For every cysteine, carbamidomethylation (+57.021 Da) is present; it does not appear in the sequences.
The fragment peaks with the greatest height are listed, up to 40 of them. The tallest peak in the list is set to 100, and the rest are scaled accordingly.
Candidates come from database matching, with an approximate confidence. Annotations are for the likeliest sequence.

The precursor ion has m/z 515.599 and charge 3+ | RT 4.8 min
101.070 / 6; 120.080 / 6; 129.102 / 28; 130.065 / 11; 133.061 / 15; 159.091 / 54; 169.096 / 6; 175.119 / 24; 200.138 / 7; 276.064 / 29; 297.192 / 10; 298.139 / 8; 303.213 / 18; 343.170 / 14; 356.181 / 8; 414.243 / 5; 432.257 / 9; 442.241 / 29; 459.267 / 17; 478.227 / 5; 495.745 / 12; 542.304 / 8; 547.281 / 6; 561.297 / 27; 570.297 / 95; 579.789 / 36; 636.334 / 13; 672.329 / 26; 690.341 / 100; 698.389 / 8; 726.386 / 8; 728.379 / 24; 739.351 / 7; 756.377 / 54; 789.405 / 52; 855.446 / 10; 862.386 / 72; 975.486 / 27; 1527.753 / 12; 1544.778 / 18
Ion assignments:
- 175.119: y1 +R
- 303.213: y2 +K
- 432.257: y3 +E
- 561.297: y4 +E
- 690.341: y5 +E
- 789.405: y6 +V
- 975.486: y7 +W
- 343.170: b3 +RGE
- 442.241: b4 +V
- 570.297: b5 +Q
- 756.377: b6 +W
- 855.446: b7 +V
- 414.243: y3-18
- 672.329: y5-18
- 739.351: b6-17
- 542.304: a5
- 728.379: a6
- 1544.778: precursor
- 101.070: Imm-Q
- 159.091: Imm-W
ID: RGEVQWVEEEKR 99%
Backbone bonds with an ion: 9 of 11
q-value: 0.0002
Measured neutral mass: 1543.775 Da
Residues whose order the peaks leave open: R1-E3

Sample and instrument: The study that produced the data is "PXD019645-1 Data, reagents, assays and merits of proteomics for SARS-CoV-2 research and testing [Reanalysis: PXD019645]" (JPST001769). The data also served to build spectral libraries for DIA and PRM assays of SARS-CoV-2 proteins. Enzyme: trypsin. Source instrument: Orbitrap Fusion Lumos.